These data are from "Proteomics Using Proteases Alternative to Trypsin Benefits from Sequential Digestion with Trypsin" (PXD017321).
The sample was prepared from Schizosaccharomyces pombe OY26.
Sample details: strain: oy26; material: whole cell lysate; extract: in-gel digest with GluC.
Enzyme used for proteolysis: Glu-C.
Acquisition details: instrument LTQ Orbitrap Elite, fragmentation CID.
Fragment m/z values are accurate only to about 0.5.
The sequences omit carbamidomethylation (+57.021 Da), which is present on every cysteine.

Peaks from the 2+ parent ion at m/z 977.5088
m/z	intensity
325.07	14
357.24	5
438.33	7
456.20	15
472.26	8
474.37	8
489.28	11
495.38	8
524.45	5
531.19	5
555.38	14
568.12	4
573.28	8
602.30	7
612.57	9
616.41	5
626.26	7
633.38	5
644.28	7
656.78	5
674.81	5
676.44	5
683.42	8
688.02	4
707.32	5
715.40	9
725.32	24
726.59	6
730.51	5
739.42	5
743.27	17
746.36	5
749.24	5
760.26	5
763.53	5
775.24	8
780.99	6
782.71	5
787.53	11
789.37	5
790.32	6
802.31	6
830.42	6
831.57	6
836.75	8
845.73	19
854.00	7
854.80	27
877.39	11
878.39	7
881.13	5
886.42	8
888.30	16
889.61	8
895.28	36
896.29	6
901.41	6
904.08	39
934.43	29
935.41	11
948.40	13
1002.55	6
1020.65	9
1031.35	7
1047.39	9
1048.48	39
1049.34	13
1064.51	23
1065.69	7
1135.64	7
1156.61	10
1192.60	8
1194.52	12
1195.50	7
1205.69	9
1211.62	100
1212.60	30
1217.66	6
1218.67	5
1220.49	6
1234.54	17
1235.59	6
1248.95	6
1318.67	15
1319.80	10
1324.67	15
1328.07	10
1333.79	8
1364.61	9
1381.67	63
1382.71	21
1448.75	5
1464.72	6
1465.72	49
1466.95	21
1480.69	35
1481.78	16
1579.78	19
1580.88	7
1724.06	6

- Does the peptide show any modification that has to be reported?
  The answer is no.

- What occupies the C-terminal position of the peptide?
  Glutamate, E.

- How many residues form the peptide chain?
  18 residues in total.

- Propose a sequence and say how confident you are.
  {"MVGSVVGIYNGKLFNQVE": 0.99}

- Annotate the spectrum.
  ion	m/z
y_4	489.28
y_6	749.24
y_7	877.39
y_8	934.43
y_9	1048.48
y_10	1211.62
y_11	1324.67
y_12	1381.67
y_13	1480.69
b_6	573.28
b_8	743.27
b_12	1205.69
b_13	1318.67
b_14	1465.72
b_17(2+)	904.08
y_10-17	1194.52
y_12-17	1364.61
b_5-18	456.20
b_6-18	555.38
b_8-18	725.32
b_10-18	1002.55
b_14-17	1448.75
a_7	602.30
a_8	715.40
y_14 or b_15	1579.78
y_8 M+1	935.41
y_9 M+1	1049.34
y_10-17 M+1	1195.50
y_10 M+1	1212.60
b_13 M+1	1319.80
y_12 M+1	1382.71
y_13 M+1	1481.78